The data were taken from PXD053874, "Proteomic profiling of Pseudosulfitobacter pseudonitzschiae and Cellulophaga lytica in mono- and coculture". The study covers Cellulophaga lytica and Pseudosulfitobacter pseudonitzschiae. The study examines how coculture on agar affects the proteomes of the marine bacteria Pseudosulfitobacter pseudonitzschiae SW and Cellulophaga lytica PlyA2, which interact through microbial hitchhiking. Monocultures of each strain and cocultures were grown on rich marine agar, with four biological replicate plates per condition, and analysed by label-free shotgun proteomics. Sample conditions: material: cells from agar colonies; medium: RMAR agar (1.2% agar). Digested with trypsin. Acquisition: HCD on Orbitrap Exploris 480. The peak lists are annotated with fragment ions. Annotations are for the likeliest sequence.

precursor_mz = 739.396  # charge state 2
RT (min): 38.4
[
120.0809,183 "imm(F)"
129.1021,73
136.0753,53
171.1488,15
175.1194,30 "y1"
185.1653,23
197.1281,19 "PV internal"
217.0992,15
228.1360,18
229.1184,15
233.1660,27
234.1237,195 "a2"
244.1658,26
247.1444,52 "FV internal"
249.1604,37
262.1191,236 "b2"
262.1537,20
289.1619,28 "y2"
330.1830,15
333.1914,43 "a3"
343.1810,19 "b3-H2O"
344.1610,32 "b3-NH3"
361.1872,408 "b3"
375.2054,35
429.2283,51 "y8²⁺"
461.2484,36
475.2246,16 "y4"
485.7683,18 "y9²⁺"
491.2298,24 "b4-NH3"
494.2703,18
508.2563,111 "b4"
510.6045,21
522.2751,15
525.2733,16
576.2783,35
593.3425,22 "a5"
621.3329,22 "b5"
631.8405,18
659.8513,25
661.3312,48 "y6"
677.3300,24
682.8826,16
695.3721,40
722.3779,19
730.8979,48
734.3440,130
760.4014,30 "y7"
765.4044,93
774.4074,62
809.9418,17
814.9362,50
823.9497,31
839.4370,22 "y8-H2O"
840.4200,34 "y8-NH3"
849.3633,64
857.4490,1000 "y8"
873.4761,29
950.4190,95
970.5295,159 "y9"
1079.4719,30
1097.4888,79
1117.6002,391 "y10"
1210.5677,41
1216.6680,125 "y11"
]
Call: NFVFIPVSVGENR, probability 99%
Chemical formula: C68H104N18O19; Theoretical neutral mass: 1476.7725 Da; Matched intensity: 70%; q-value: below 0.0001; Taxon: Cellulophaga lytica; Stretches of unproven order: N1-F2, S8-V9, G10-E11